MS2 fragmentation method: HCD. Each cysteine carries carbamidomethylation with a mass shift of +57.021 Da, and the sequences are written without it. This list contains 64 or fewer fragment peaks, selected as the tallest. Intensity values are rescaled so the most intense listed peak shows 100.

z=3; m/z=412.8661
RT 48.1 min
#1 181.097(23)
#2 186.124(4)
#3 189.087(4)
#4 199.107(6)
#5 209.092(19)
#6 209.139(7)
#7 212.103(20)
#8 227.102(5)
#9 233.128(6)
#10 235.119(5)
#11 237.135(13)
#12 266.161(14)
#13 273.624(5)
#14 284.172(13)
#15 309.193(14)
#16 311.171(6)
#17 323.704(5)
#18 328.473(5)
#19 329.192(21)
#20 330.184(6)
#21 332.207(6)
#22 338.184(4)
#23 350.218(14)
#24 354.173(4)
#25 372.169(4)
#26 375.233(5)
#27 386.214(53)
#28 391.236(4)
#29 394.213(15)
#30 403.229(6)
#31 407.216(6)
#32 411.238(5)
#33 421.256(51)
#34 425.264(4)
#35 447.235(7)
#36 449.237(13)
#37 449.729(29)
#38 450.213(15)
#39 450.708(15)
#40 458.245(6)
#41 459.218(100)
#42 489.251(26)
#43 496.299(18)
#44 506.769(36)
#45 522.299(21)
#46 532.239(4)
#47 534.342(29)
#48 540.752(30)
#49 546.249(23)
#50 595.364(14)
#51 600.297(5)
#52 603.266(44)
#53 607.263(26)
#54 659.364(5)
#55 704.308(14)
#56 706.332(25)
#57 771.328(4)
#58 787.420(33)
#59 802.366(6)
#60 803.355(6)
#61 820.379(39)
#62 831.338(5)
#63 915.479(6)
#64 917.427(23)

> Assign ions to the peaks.
y2+ +HK 284.172 | y3+ +Y 447.235 | y4+ +C 607.263 | y5+ +V 706.332 | y6+ +N 820.379 | y7+ +P 917.427 | y7++ 459.218 | y8++ +Y 540.752 | y2-H2O+ 266.161 | y6-NH3+ 803.355 | y7-NH3++ 450.708 | y8-NH3++ 532.239 | internal PNV 311.171 | internal PNVCYH 771.328

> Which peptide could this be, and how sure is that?
GVYPNVCYHK, probability 99%
Probably co-isolated: EPPQGAHFLSR (3+), giving b2+ 227.102 | y3+ 375.233 | y4+ 522.299 | y5+ 659.364 | y7+ 787.420 | y8+ 915.479